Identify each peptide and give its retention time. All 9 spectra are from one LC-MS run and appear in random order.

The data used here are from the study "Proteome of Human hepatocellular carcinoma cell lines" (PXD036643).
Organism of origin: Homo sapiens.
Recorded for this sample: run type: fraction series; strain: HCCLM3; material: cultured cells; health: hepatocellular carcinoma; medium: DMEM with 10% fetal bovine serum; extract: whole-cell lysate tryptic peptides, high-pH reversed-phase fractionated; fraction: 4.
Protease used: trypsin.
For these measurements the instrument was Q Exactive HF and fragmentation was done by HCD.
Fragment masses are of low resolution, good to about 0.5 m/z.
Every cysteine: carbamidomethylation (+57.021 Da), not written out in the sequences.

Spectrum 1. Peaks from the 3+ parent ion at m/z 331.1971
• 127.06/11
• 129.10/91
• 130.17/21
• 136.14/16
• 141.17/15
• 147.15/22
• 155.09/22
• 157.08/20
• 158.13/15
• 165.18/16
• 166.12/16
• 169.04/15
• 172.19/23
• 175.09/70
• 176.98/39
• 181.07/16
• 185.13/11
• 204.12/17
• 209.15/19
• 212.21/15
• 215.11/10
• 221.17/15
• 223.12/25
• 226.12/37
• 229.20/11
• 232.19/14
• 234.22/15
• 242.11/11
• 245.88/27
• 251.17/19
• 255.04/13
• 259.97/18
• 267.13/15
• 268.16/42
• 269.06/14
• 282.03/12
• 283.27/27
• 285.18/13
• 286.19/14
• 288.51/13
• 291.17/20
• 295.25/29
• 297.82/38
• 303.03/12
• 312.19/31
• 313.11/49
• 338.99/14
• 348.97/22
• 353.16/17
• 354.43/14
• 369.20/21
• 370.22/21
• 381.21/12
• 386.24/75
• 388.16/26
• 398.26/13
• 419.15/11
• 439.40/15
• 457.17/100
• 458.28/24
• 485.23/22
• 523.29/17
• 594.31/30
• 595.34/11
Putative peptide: KGVLHAGPGR [confident]
Annotation:
• 127.06/11 (none)
• 129.10/91 (none)
• 130.17/21 (none)
• 136.14/16 (none)
• 141.17/15 (none)
• 147.15/22 (none)
• 155.09/22 (none)
• 157.08/20 (none)
• 158.13/15 (none)
• 165.18/16 (none)
• 166.12/16 (none)
• 169.04/15 (none)
• 172.19/23 (none)
• 175.09/70 (y1)
• 176.98/39 (none)
• 181.07/16 (none)
• 185.13/11 (none)
• 204.12/17 (none)
• 209.15/19 (none)
• 212.21/15 (none)
• 215.11/10 (none)
• 221.17/15 (none)
• 223.12/25 (none)
• 226.12/37 (none)
• 229.20/11 (y5 2+)
• 232.19/14 (y2)
• 234.22/15 (none)
• 242.11/11 (none)
• 245.88/27 (none)
• 251.17/19 (none)
• 255.04/13 (none)
• 259.97/18 (none)
• 267.13/15 (none)
• 268.16/42 (b5 2+)
• 269.06/14 (none)
• 282.03/12 (none)
• 283.27/27 (none)
• 285.18/13 (b3)
• 286.19/14 (none)
• 288.51/13 (none)
• 291.17/20 (none)
• 295.25/29 (none)
• 297.82/38 (y6 2+)
• 303.03/12 (none)
• 312.19/31 (none)
• 313.11/49 (none)
• 338.99/14 (none)
• 348.97/22 (none)
• 353.16/17 (none)
• 354.43/14 (y7 2+)
• 369.20/21 (none)
• 370.22/21 (none)
• 381.21/12 (none)
• 386.24/75 (y4)
• 388.16/26 (none)
• 398.26/13 (b4)
• 419.15/11 (none)
• 439.40/15 (none)
• 457.17/100 (y5)
• 458.28/24 (y5 M+1)
• 485.23/22 (none)
• 523.29/17 (none)
• 594.31/30 (y6)
• 595.34/11 (y6 M+1)
Recorded at 10.6 min

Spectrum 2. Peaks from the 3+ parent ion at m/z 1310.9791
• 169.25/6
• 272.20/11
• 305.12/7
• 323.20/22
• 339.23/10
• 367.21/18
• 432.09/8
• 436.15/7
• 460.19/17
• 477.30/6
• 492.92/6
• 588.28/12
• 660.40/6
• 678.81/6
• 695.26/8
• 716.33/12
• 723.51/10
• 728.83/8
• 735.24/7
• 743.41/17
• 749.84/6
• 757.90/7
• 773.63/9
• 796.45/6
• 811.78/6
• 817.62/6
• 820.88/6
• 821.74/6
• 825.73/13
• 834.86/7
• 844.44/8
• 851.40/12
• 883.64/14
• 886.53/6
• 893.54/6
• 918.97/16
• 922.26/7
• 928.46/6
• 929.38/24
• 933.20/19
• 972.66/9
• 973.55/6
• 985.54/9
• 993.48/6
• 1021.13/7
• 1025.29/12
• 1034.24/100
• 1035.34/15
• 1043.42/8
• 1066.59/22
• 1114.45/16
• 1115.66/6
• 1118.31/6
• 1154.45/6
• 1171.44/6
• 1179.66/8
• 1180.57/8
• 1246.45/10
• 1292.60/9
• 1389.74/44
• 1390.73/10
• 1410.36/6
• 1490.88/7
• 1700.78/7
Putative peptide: GQHHQQQQAAGGSESHPVPPTAPLTPLLHGEGASQQPR [confident]
Annotation:
• 169.25/6 (none)
• 272.20/11 (y2)
• 305.12/7 (b3-H2O)
• 323.20/22 (b3)
• 339.23/10 (none)
• 367.21/18 (none)
• 432.09/8 (none)
• 436.15/7 (none)
• 460.19/17 (b4)
• 477.30/6 (none)
• 492.92/6 (none)
• 588.28/12 (b5)
• 660.40/6 (none)
• 678.81/6 (none)
• 695.26/8 (none)
• 716.33/12 (b6)
• 723.51/10 (none)
• 728.83/8 (none)
• 735.24/7 (none)
• 743.41/17 (y7)
• 749.84/6 (none)
• 757.90/7 (none)
• 773.63/9 (none)
• 796.45/6 (none)
• 811.78/6 (none)
• 817.62/6 (none)
• 820.88/6 (none)
• 821.74/6 (none)
• 825.73/13 (none)
• 834.86/7 (b16 2+)
• 844.44/8 (b7)
• 851.40/12 (none)
• 883.64/14 (b17 2+)
• 886.53/6 (y17 2+)
• 893.54/6 (none)
• 918.97/16 (none)
• 922.26/7 (none)
• 928.46/6 (none)
• 929.38/24 (y9)
• 933.20/19 (b18 2+)
• 972.66/9 (b19-H2O 2+)
• 973.55/6 (none)
• 985.54/9 (y19 2+)
• 993.48/6 (none)
• 1021.13/7 (none)
• 1025.29/12 (y20-H2O 2+)
• 1034.24/100 (y20 2+)
• 1035.34/15 (none)
• 1043.42/8 (b9)
• 1066.59/22 (y10)
• 1114.45/16 (b10)
• 1115.66/6 (none)
• 1118.31/6 (none)
• 1154.45/6 (b11-NH3)
• 1171.44/6 (b11)
• 1179.66/8 (y11)
• 1180.57/8 (none)
• 1246.45/10 (none)
• 1292.60/9 (y12)
• 1389.74/44 (y13)
• 1390.73/10 (y13 M+1)
• 1410.36/6 (none)
• 1490.88/7 (y14)
• 1700.78/7 (y16)
Recorded at 39.2 min

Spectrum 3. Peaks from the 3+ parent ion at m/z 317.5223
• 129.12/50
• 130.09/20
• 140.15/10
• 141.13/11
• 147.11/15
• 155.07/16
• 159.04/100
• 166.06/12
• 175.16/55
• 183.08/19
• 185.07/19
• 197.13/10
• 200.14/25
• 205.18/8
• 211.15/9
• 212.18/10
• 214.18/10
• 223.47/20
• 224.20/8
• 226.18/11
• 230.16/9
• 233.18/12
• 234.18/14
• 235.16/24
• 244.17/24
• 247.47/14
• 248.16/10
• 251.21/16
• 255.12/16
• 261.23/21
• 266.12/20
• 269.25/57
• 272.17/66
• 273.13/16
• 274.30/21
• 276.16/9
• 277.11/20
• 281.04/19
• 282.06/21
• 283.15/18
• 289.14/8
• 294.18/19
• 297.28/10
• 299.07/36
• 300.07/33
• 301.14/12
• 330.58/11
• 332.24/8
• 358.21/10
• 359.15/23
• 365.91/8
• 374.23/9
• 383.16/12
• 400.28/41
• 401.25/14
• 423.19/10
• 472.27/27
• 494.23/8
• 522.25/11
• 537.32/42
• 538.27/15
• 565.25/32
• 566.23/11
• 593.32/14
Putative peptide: SVNLHKPR [confident]
Annotation:
• 129.12/50 (none)
• 130.09/20 (none)
• 140.15/10 (none)
• 141.13/11 (none)
• 147.11/15 (none)
• 155.07/16 (none)
• 159.04/100 (a2)
• 166.06/12 (none)
• 175.16/55 (y1)
• 183.08/19 (none)
• 185.07/19 (none)
• 197.13/10 (none)
• 200.14/25 (none)
• 205.18/8 (none)
• 211.15/9 (none)
• 212.18/10 (none)
• 214.18/10 (none)
• 223.47/20 (none)
• 224.20/8 (none)
• 226.18/11 (none)
• 230.16/9 (none)
• 233.18/12 (none)
• 234.18/14 (none)
• 235.16/24 (none)
• 244.17/24 (none)
• 247.47/14 (none)
• 248.16/10 (none)
• 251.21/16 (none)
• 255.12/16 (none)
• 261.23/21 (none)
• 266.12/20 (none)
• 269.25/57 (y4 2+)
• 272.17/66 (y2)
• 273.13/16 (none)
• 274.30/21 (none)
• 276.16/9 (b5 2+)
• 277.11/20 (none)
• 281.04/19 (none)
• 282.06/21 (none)
• 283.15/18 (none)
• 289.14/8 (none)
• 294.18/19 (none)
• 297.28/10 (none)
• 299.07/36 (none)
• 300.07/33 (none)
• 301.14/12 (none)
• 330.58/11 (none)
• 332.24/8 (none)
• 358.21/10 (none)
• 359.15/23 (none)
• 365.91/8 (none)
• 374.23/9 (none)
• 383.16/12 (none)
• 400.28/41 (y3)
• 401.25/14 (y3 M+1)
• 423.19/10 (none)
• 472.27/27 (none)
• 494.23/8 (none)
• 522.25/11 (none)
• 537.32/42 (y4)
• 538.27/15 (y4 M+1)
• 565.25/32 (none)
• 566.23/11 (none)
• 593.32/14 (none)
Recorded at 11.3 min

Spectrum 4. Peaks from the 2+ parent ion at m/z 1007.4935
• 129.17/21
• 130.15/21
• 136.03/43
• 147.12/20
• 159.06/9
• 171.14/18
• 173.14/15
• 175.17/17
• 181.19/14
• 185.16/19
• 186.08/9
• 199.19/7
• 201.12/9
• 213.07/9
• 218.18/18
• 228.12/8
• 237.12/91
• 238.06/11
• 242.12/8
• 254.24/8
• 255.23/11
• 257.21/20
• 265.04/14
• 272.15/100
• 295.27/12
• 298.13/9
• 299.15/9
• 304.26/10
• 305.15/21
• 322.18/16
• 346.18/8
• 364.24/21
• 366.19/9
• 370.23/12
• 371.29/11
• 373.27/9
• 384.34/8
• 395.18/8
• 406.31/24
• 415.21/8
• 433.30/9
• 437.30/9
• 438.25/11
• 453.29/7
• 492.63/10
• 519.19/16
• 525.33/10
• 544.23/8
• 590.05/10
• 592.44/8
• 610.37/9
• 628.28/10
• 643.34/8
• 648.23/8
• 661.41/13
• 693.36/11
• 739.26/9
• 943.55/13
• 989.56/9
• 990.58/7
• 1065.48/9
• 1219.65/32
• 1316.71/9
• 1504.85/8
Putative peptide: TYGTSGLDNRPLFGETSAK [confident]
Annotation:
• 129.17/21 (y1-H2O)
• 130.15/21 (none)
• 136.03/43 (Imm-Y)
• 147.12/20 (y1)
• 159.06/9 (none)
• 171.14/18 (none)
• 173.14/15 (none)
• 175.17/17 (none)
• 181.19/14 (none)
• 185.16/19 (none)
• 186.08/9 (none)
• 199.19/7 (none)
• 201.12/9 (y2-NH3)
• 213.07/9 (none)
• 218.18/18 (y2)
• 228.12/8 (none)
• 237.12/91 (a2)
• 238.06/11 (none)
• 242.12/8 (none)
• 254.24/8 (none)
• 255.23/11 (none)
• 257.21/20 (none)
• 265.04/14 (b2)
• 272.15/100 (none)
• 295.27/12 (none)
• 298.13/9 (none)
• 299.15/9 (none)
• 304.26/10 (b3-H2O)
• 305.15/21 (y3)
• 322.18/16 (b3)
• 346.18/8 (none)
• 364.24/21 (none)
• 366.19/9 (none)
• 370.23/12 (none)
• 371.29/11 (none)
• 373.27/9 (none)
• 384.34/8 (none)
• 395.18/8 (a4)
• 406.31/24 (y4)
• 415.21/8 (none)
• 433.30/9 (none)
• 437.30/9 (none)
• 438.25/11 (none)
• 453.29/7 (none)
• 492.63/10 (none)
• 519.19/16 (none)
• 525.33/10 (none)
• 544.23/8 (none)
• 590.05/10 (none)
• 592.44/8 (y6)
• 610.37/9 (y11 2+)
• 628.28/10 (none)
• 643.34/8 (none)
• 648.23/8 (none)
• 661.41/13 (none)
• 693.36/11 (none)
• 739.26/9 (y7)
• 943.55/13 (none)
• 989.56/9 (none)
• 990.58/7 (none)
• 1065.48/9 (b10)
• 1219.65/32 (y11)
• 1316.71/9 (y12-H2O)
• 1504.85/8 (y14)
Recorded at 44.7 min

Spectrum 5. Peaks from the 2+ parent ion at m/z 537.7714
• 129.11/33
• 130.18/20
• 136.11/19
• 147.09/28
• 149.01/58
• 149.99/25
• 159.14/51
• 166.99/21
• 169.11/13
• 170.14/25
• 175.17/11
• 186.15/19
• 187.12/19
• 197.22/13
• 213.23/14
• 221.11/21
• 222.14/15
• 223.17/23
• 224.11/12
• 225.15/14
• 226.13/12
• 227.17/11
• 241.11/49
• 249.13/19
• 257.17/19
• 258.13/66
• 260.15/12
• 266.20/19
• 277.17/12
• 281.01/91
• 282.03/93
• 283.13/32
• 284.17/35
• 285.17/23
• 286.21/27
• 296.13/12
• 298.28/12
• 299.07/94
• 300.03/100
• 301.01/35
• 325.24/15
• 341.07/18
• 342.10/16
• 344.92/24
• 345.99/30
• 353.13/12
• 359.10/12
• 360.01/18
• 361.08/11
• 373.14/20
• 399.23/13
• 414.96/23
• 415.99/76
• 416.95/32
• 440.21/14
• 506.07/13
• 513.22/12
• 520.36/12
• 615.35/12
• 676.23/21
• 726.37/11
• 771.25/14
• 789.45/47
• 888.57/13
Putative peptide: WVIYNDHK [confident]
Annotation:
• 129.11/33 (y1-H2O)
• 130.18/20 (none)
• 136.11/19 (Imm-Y)
• 147.09/28 (y1)
• 149.01/58 (none)
• 149.99/25 (none)
• 159.14/51 (none)
• 166.99/21 (none)
• 169.11/13 (none)
• 170.14/25 (none)
• 175.17/11 (none)
• 186.15/19 (none)
• 187.12/19 (none)
• 197.22/13 (none)
• 213.23/14 (none)
• 221.11/21 (none)
• 222.14/15 (none)
• 223.17/23 (none)
• 224.11/12 (none)
• 225.15/14 (none)
• 226.13/12 (none)
• 227.17/11 (none)
• 241.11/49 (none)
• 249.13/19 (none)
• 257.17/19 (y4 2+)
• 258.13/66 (a2)
• 260.15/12 (none)
• 266.20/19 (y2-H2O)
• 277.17/12 (none)
• 281.01/91 (none)
• 282.03/93 (none)
• 283.13/32 (none)
• 284.17/35 (y2)
• 285.17/23 (none)
• 286.21/27 (b2)
• 296.13/12 (none)
• 298.28/12 (none)
• 299.07/94 (none)
• 300.03/100 (none)
• 301.01/35 (none)
• 325.24/15 (none)
• 341.07/18 (none)
• 342.10/16 (none)
• 344.92/24 (none)
• 345.99/30 (none)
• 353.13/12 (none)
• 359.10/12 (none)
• 360.01/18 (none)
• 361.08/11 (none)
• 373.14/20 (none)
• 399.23/13 (y3 or b3)
• 414.96/23 (none)
• 415.99/76 (none)
• 416.95/32 (none)
• 440.21/14 (none)
• 506.07/13 (none)
• 513.22/12 (y4)
• 520.36/12 (none)
• 615.35/12 (none)
• 676.23/21 (y5 or b5)
• 726.37/11 (none)
• 771.25/14 (none)
• 789.45/47 (y6)
• 888.57/13 (y7)
Recorded at 33.6 min

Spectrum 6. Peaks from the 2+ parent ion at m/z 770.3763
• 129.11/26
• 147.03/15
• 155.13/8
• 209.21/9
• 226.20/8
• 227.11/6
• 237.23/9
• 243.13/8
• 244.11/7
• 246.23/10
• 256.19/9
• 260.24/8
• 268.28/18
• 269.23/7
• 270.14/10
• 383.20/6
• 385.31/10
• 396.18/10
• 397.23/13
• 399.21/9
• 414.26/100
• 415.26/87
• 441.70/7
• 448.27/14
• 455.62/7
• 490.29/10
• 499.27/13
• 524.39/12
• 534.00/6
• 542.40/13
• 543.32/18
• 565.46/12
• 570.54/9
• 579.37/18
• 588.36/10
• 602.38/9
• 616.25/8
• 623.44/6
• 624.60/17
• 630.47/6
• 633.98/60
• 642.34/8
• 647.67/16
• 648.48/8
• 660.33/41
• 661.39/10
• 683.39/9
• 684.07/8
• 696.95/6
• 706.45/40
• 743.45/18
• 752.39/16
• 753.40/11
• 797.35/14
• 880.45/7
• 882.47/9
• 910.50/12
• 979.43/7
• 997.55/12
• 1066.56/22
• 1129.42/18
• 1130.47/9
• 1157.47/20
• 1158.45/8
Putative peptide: GFSRPDHLSCHVK [confident]
Annotation:
• 129.11/26 (y1-H2O)
• 147.03/15 (y1)
• 155.13/8 (none)
• 209.21/9 (none)
• 226.20/8 (none)
• 227.11/6 (none)
• 237.23/9 (none)
• 243.13/8 (none)
• 244.11/7 (none)
• 246.23/10 (y2)
• 256.19/9 (none)
• 260.24/8 (none)
• 268.28/18 (none)
• 269.23/7 (none)
• 270.14/10 (none)
• 383.20/6 (y3)
• 385.31/10 (none)
• 396.18/10 (none)
• 397.23/13 (none)
• 399.21/9 (b7 2+)
• 414.26/100 (none)
• 415.26/87 (none)
• 441.70/7 (none)
• 448.27/14 (b4)
• 455.62/7 (none)
• 490.29/10 (none)
• 499.27/13 (b9 2+)
• 524.39/12 (none)
• 534.00/6 (none)
• 542.40/13 (none)
• 543.32/18 (y4)
• 565.46/12 (none)
• 570.54/9 (none)
• 579.37/18 (b10 2+)
• 588.36/10 (none)
• 602.38/9 (none)
• 616.25/8 (none)
• 623.44/6 (none)
• 624.60/17 (none)
• 630.47/6 (y5)
• 633.98/60 (none)
• 642.34/8 (b6-H2O)
• 647.67/16 (none)
• 648.48/8 (none)
• 660.33/41 (b6)
• 661.39/10 (b6 M+1)
• 683.39/9 (none)
• 684.07/8 (none)
• 696.95/6 (none)
• 706.45/40 (none)
• 743.45/18 (y6)
• 752.39/16 (none)
• 753.40/11 (none)
• 797.35/14 (b7)
• 880.45/7 (y7)
• 882.47/9 (a8)
• 910.50/12 (b8)
• 979.43/7 (b9-H2O)
• 997.55/12 (b9)
• 1066.56/22 (none)
• 1129.42/18 (none)
• 1130.47/9 (none)
• 1157.47/20 (b10)
• 1158.45/8 (b10 M+1)
Recorded at 20.3 min

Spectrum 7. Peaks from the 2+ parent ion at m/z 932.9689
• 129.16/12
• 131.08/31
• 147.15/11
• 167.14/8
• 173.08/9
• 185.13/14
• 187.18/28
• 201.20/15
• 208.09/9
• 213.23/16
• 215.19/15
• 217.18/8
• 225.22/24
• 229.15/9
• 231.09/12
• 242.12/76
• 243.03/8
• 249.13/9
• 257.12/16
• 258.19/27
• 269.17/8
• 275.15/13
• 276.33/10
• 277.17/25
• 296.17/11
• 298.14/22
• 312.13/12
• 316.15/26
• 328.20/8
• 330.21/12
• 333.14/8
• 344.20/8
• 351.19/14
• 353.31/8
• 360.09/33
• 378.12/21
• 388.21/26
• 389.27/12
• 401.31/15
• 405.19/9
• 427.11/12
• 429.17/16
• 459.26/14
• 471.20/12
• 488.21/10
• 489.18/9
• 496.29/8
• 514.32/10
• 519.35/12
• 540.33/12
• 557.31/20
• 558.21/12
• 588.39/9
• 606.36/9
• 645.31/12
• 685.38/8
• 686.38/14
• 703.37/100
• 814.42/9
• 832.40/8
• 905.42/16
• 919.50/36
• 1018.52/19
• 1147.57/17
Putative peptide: LQFETVEVSEPSMLQK [confident]
Annotation:
• 129.16/12 (none)
• 131.08/31 (none)
• 147.15/11 (y1)
• 167.14/8 (none)
• 173.08/9 (none)
• 185.13/14 (none)
• 187.18/28 (none)
• 201.20/15 (none)
• 208.09/9 (none)
• 213.23/16 (none)
• 215.19/15 (none)
• 217.18/8 (none)
• 225.22/24 (none)
• 229.15/9 (none)
• 231.09/12 (none)
• 242.12/76 (b2)
• 243.03/8 (none)
• 249.13/9 (none)
• 257.12/16 (y2-H2O)
• 258.19/27 (y2-NH3)
• 269.17/8 (none)
• 275.15/13 (y2)
• 276.33/10 (none)
• 277.17/25 (none)
• 296.17/11 (none)
• 298.14/22 (none)
• 312.13/12 (none)
• 316.15/26 (none)
• 328.20/8 (none)
• 330.21/12 (none)
• 333.14/8 (none)
• 344.20/8 (none)
• 351.19/14 (none)
• 353.31/8 (none)
• 360.09/33 (none)
• 378.12/21 (none)
• 388.21/26 (y3)
• 389.27/12 (b3)
• 401.31/15 (none)
• 405.19/9 (none)
• 427.11/12 (none)
• 429.17/16 (none)
• 459.26/14 (none)
• 471.20/12 (none)
• 488.21/10 (none)
• 489.18/9 (none)
• 496.29/8 (none)
• 514.32/10 (none)
• 519.35/12 (y4)
• 540.33/12 (none)
• 557.31/20 (none)
• 558.21/12 (none)
• 588.39/9 (none)
• 606.36/9 (y5)
• 645.31/12 (none)
• 685.38/8 (y6-H2O)
• 686.38/14 (y6-NH3)
• 703.37/100 (y6)
• 814.42/9 (y7-H2O)
• 832.40/8 (y7)
• 905.42/16 (none)
• 919.50/36 (y8)
• 1018.52/19 (y9)
• 1147.57/17 (y10)
Recorded at 62.0 min

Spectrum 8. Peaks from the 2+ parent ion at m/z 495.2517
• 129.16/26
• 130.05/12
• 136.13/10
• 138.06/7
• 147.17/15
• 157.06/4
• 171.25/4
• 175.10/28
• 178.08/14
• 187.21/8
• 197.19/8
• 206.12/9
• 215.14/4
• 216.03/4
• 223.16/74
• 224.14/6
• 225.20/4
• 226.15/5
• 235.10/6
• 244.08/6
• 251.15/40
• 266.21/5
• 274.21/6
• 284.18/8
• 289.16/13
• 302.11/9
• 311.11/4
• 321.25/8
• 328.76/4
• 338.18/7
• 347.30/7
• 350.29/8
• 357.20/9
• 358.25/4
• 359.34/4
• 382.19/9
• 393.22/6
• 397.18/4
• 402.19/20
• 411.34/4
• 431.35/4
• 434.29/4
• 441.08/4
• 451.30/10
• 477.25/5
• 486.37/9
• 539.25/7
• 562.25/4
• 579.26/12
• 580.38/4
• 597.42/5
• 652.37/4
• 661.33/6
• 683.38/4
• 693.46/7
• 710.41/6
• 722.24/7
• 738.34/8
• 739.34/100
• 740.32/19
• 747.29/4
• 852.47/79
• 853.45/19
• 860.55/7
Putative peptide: HLCQLYR [confident]
Annotation:
• 129.16/26 (none)
• 130.05/12 (none)
• 136.13/10 (Imm-Y)
• 138.06/7 (none)
• 147.17/15 (none)
• 157.06/4 (y1-H2O)
• 171.25/4 (none)
• 175.10/28 (y1)
• 178.08/14 (none)
• 187.21/8 (none)
• 197.19/8 (none)
• 206.12/9 (none)
• 215.14/4 (none)
• 216.03/4 (none)
• 223.16/74 (a2)
• 224.14/6 (none)
• 225.20/4 (none)
• 226.15/5 (none)
• 235.10/6 (none)
• 244.08/6 (none)
• 251.15/40 (b2)
• 266.21/5 (none)
• 274.21/6 (none)
• 284.18/8 (none)
• 289.16/13 (none)
• 302.11/9 (none)
• 311.11/4 (none)
• 321.25/8 (none)
• 328.76/4 (none)
• 338.18/7 (y2)
• 347.30/7 (none)
• 350.29/8 (none)
• 357.20/9 (none)
• 358.25/4 (none)
• 359.34/4 (none)
• 382.19/9 (none)
• 393.22/6 (b3-H2O)
• 397.18/4 (none)
• 402.19/20 (none)
• 411.34/4 (none)
• 431.35/4 (none)
• 434.29/4 (y3-NH3)
• 441.08/4 (none)
• 451.30/10 (y3)
• 477.25/5 (none)
• 486.37/9 (p-H2O 2+)
• 539.25/7 (b4)
• 562.25/4 (y4-NH3)
• 579.26/12 (y4)
• 580.38/4 (y4 M+1)
• 597.42/5 (none)
• 652.37/4 (b5)
• 661.33/6 (none)
• 683.38/4 (none)
• 693.46/7 (none)
• 710.41/6 (none)
• 722.24/7 (none)
• 738.34/8 (none)
• 739.34/100 (y5)
• 740.32/19 (y5 M+1)
• 747.29/4 (none)
• 852.47/79 (y6)
• 853.45/19 (y6 M+1)
• 860.55/7 (none)
Recorded at 22.4 min

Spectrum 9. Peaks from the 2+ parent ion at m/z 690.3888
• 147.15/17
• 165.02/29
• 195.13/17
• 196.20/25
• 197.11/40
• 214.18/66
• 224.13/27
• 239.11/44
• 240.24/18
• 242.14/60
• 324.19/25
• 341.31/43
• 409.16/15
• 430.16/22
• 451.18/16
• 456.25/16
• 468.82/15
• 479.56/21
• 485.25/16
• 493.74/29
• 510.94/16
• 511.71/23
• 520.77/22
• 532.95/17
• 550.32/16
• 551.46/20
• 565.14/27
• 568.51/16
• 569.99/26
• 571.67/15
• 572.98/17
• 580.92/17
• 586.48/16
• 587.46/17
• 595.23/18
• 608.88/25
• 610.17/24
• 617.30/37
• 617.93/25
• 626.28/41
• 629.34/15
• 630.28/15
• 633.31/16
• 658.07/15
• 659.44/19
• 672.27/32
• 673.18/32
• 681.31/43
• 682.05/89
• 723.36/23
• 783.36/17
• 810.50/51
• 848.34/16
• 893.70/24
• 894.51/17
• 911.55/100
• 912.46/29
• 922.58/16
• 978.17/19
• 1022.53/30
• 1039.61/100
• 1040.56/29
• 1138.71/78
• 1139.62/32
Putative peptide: QLVQTSHRPVSK [confident]
Annotation:
• 147.15/17 (y1)
• 165.02/29 (none)
• 195.13/17 (none)
• 196.20/25 (none)
• 197.11/40 (none)
• 214.18/66 (a2)
• 224.13/27 (b2-H2O)
• 239.11/44 (none)
• 240.24/18 (none)
• 242.14/60 (b2)
• 324.19/25 (b3-NH3)
• 341.31/43 (b3)
• 409.16/15 (none)
• 430.16/22 (y4)
• 451.18/16 (none)
• 456.25/16 (y8 2+)
• 468.82/15 (none)
• 479.56/21 (none)
• 485.25/16 (none)
• 493.74/29 (none)
• 510.94/16 (none)
• 511.71/23 (none)
• 520.77/22 (none)
• 532.95/17 (none)
• 550.32/16 (none)
• 551.46/20 (none)
• 565.14/27 (none)
• 568.51/16 (none)
• 569.99/26 (y10 2+)
• 571.67/15 (none)
• 572.98/17 (none)
• 580.92/17 (none)
• 586.48/16 (y5)
• 587.46/17 (none)
• 595.23/18 (none)
• 608.88/25 (none)
• 610.17/24 (none)
• 617.30/37 (b11 2+ or y11-H2O 2+)
• 617.93/25 (none)
• 626.28/41 (y11 2+)
• 629.34/15 (none)
• 630.28/15 (none)
• 633.31/16 (none)
• 658.07/15 (none)
• 659.44/19 (none)
• 672.27/32 (none)
• 673.18/32 (none)
• 681.31/43 (p-H2O 2+)
• 682.05/89 (none)
• 723.36/23 (y6)
• 783.36/17 (none)
• 810.50/51 (y7)
• 848.34/16 (none)
• 893.70/24 (none)
• 894.51/17 (none)
• 911.55/100 (y8)
• 912.46/29 (y8 M+1)
• 922.58/16 (a8)
• 978.17/19 (none)
• 1022.53/30 (y9-NH3)
• 1039.61/100 (y9)
• 1040.56/29 (y9 M+1)
• 1138.71/78 (y10)
• 1139.62/32 (y10 M+1)
Recorded at 13.0 min